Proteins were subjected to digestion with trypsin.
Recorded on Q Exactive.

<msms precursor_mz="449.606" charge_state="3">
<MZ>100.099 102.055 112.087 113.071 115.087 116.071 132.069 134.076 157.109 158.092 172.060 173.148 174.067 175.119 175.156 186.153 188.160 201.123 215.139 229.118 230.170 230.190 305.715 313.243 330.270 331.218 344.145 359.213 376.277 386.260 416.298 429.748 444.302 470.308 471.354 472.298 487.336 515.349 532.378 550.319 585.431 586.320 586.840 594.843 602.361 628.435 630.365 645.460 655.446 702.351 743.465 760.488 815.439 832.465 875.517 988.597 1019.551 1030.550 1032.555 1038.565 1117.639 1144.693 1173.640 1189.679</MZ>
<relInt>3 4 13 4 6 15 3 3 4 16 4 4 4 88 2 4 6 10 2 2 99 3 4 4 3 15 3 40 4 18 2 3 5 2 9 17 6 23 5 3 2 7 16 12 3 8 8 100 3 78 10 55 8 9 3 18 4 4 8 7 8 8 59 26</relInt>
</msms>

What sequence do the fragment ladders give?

The precursor m/z of 449.606 at charge 3+ translates to a neutral mass of 1345.796 Da.

y-ion series, C-terminus onward, starting at 19.018 (water plus a proton):
y1 175.119: +156.101 = R
y2 532.378: +357.259 = K(+229.16)
y3 645.460: +113.082 = L/I
y4 760.488: +115.028 = D
y5 875.517: +115.029 = D
y6 988.597: +113.080 = L/I
Remainder from the last y ion to MH+: 358.21 = E with the terminal +229.16

From the N-terminus, the b series, with one proton (1.007) as its origin:
b1 359.213: +358.206 = E with the terminal +229.16
b2 472.298: +113.085 = L/I
b4 702.351: +230.053 = possibly D + D
b5 815.439: +113.088 = L/I
Delta mass, final b ion to full peptide (MH+ minus water): 513.35 = a gap that could be K(+229.16) + R

The sequence assigned to this spectrum is [+229.1629]-ELDDLK[+229.1629]R, and its computed mass is 1345.797 Da. Telling L from I takes more than these masses.

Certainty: secure, 99%
Peak identities: Imm-E at 102.055, Imm-R-NH3 at 112.087, y1-H2O at 157.109, y1-NH3 at 158.092, y1 at 175.119, internal LD-CO at 201.123, internal LD at 229.118, whole tag at 230.170, a1 at 331.218, internal LDD at 344.145, b1 at 359.213, y5-NH3^2 at 429.748, a2 at 444.302, b2 at 472.298, y2-NH3 at 515.349, y2 at 532.378, y3-NH3 at 628.435, y3 at 645.460, b4 at 702.351, y4-NH3 at 743.465, y4 at 760.488, b5 at 815.439, y5 at 875.517, y6 at 988.597